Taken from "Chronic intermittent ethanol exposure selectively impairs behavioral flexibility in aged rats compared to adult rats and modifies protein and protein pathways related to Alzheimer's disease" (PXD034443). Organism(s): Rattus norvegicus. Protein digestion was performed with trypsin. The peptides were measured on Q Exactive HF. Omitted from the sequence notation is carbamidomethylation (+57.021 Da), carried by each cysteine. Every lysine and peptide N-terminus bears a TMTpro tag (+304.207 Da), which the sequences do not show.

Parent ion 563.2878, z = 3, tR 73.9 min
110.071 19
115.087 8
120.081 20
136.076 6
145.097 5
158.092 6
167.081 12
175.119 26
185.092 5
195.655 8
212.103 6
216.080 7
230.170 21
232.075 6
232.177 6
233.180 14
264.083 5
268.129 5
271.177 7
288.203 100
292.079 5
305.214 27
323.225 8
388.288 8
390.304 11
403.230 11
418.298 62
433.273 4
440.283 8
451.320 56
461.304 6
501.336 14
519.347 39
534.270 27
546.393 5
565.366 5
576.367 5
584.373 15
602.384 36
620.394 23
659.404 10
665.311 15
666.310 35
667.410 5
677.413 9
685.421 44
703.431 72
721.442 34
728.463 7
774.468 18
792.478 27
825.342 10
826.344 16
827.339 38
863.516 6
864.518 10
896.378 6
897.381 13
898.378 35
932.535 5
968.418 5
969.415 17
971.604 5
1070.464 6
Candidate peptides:
- ITTTAACMMDLR 0.99
Modified residues: only the fixed ones
Molecular formula: C63[13C]7H123N17[15N]2O22S3
Monoisotopic mass: 1686.8428 Da
Share of listed intensity explained: 53%
Cleavages seen: 11 of 11
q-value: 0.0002
Observed mass: 1686.842 Da
Residues the ladder does not order: none
Annotated peaks:
  288.203 y2
  703.431 b4-H2O
  418.298 b1
  519.347 b2
  602.384 b3-H2O
  721.442 b4
  792.478 b5
  305.214 tag ion
  534.270 y4
  175.119 y1
  620.394 b3
  774.468 b5-H2O
  665.311 y5
  501.336 b2-H2O
  390.304 a1
  403.230 y3
  825.342 y6
  271.177 y2-NH3
  232.075 int(AC)
  863.516 b6
  158.092 y1-NH3
  896.378 y7
  264.083 int(CM-CO)
  292.079 int(CM)